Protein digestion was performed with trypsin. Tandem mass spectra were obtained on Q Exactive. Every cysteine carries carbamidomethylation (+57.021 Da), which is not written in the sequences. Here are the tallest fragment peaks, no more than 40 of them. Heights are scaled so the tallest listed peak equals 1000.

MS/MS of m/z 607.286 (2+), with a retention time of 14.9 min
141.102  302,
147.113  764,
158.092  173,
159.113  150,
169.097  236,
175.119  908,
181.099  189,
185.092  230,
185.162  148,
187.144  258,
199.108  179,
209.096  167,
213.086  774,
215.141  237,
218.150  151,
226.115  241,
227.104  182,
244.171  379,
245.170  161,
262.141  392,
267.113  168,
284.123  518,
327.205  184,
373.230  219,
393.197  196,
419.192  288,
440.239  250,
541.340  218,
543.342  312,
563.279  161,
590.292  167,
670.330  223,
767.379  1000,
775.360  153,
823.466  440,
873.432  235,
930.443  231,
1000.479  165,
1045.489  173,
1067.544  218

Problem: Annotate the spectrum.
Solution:
175.119: y1 +R
440.239: y4 +GAH
670.330: y6 +TE
767.379: y7 +P
930.443: y8 +Y
169.097: b2 +AP
284.123: b3 +D
158.092: y1-NH3
141.102: a2

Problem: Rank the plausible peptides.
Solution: APDYPTEGAHR
Confidence: 99%

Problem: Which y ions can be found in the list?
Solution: y1, y4, y6, y7 and y8.

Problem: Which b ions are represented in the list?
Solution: b2 and b3.

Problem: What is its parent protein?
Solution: NIF3-like protein 1 (Nif3l1, Q9EQ80, Mus musculus), residues 157 to 167; number of other genes with the same peptide: 1.